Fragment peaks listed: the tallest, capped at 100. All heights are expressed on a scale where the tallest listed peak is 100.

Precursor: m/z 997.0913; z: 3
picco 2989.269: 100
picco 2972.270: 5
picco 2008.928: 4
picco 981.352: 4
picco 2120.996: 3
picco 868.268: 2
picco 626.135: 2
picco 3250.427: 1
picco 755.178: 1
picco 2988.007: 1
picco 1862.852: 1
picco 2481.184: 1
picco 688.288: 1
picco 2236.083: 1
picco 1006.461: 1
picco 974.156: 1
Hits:
1. C(+119.00)AGC(+57.02)DELIFSNEYTQAENQNWHLK (confidence 35%)
Labelled peaks: y16 2008.93, b5 626.14, b6 755.18, b7 868.27, b8 981.35, prec 2989.27

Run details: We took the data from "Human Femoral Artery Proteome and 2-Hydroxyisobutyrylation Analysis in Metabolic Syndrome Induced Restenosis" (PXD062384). Organism(s): Homo sapiens. Proteolysis was carried out with trypsin. Analysis was carried out on timsTOF Pro. Multiply charged fragments may be listed at their singly charged m/z, since the data were charge-deconvoluted.